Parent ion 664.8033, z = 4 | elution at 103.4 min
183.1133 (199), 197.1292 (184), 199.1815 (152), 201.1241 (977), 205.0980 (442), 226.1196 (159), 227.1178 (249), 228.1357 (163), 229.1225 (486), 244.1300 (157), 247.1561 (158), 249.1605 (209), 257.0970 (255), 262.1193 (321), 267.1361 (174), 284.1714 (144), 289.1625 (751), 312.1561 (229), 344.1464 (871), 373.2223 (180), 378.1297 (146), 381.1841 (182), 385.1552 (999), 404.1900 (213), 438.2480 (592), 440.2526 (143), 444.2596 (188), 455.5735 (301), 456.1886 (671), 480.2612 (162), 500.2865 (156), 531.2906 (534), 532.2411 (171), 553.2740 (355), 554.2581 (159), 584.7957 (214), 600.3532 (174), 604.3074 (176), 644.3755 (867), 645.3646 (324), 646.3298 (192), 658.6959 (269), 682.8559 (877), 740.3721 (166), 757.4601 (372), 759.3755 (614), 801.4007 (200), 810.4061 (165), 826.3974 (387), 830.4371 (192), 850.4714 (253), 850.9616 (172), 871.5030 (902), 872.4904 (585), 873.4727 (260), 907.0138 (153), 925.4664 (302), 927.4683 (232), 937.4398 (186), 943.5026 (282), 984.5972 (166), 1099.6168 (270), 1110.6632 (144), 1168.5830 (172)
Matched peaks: {"y2+": 284.1714, "y4+": 438.2480, "y5+": 553.2740, "y7+": 826.3974, "y8+": 925.4664, "y10+": 1168.5830, "y10++": 584.7957, "y12++": 682.8559, "y12+++": 455.5735, "y13++": 740.3721, "b2+": 205.0980, "b3+": 262.1193, "int(DPV)": 312.1561, "int(FDD)": 378.1297, "int(PVDK)": 440.2526}
Best candidate: GFGFVEFDDYDPVDKVC(cam)LN(deam)GPHK
Est. probability: 0.90
Modifications: carbamidomethylation on C17 and deamidation on N19; Formula: C121H170N28O38S; Share of listed intensity explained: 23%; Cleavages seen: 10 of 22; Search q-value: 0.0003; Neutral mass: 2655.184 Da; Stretches of unproven order: G1-F2, F4-Y10, P12-V13, D14-K15, C17-L18, G20-P21, H22-K23

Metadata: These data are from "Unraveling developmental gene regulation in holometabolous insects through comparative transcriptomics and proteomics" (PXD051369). Source organism: Bombyx mori. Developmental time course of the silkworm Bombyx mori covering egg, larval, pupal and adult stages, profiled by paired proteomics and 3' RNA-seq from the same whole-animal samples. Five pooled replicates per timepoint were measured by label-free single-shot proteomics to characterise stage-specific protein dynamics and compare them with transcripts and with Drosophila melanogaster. Sample conditions: material: whole animal; time: pupa, day 3 post-pupation; stage: pupa. Proteolytic enzyme: trypsin. Instrument: Orbitrap Exploris 480 (fragmentation by HCD).